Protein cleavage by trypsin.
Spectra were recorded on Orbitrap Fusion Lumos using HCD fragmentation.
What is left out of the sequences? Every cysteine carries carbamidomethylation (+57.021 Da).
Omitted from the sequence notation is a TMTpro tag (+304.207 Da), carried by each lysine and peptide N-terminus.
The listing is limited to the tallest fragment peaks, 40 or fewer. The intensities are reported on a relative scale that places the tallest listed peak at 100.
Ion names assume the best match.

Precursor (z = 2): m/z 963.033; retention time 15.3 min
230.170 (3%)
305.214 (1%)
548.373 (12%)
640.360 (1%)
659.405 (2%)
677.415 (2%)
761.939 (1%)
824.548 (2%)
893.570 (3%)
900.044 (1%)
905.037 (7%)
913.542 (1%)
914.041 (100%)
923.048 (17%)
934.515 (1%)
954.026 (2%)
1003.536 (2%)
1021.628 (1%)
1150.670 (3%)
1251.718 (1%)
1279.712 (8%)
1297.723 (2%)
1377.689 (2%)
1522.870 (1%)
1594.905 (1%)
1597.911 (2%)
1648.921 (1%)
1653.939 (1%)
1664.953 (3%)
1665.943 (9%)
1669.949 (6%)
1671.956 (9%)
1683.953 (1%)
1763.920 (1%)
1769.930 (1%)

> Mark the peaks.
tag ion = 305.21, y2 = 548.37, b6-H3PO4^2+ = 640.36, y3-H2O = 659.41, y3 = 677.42, b2 = 824.55, b3-H3PO4 = 893.57, p-H3PO4^2+ = 914.04, y5 = 934.52, p-H2O^2+ = 954.03, y6-H3PO4 = 1003.54, b4-H3PO4 = 1021.63, b5-H3PO4 = 1150.67, b6-H3PO4 = 1279.71, b6 = 1377.69

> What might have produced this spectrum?
  SKS[Phospho]QEEPK - very high, 98%

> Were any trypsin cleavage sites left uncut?
It contains 1, located after K2.